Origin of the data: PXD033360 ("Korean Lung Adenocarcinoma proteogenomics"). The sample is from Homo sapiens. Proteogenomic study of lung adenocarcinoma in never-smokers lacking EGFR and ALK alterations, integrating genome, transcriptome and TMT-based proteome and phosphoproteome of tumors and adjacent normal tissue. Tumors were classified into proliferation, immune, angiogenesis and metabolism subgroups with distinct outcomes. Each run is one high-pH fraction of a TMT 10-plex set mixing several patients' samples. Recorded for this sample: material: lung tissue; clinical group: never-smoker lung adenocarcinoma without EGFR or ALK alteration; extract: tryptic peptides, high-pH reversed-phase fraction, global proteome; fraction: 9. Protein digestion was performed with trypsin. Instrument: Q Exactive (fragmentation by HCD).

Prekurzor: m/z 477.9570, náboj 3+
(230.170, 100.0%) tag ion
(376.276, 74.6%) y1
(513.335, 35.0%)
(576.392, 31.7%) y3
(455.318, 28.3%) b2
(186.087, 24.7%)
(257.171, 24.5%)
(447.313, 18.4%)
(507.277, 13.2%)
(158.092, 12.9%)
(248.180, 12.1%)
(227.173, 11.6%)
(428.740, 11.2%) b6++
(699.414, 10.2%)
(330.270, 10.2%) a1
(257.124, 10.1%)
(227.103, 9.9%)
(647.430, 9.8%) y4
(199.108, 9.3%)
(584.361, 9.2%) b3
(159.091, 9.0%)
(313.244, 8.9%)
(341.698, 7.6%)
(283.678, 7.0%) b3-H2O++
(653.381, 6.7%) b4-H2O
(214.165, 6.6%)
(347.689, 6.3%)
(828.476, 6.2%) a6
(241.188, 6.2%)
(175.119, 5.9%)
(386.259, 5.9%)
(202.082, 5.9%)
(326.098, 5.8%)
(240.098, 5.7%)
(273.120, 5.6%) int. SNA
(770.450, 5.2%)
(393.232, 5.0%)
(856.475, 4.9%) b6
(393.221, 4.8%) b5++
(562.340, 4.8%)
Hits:
1. K(tmt)PESNAVTK(tmt) 80%
Neutral mass: 1430.849 Da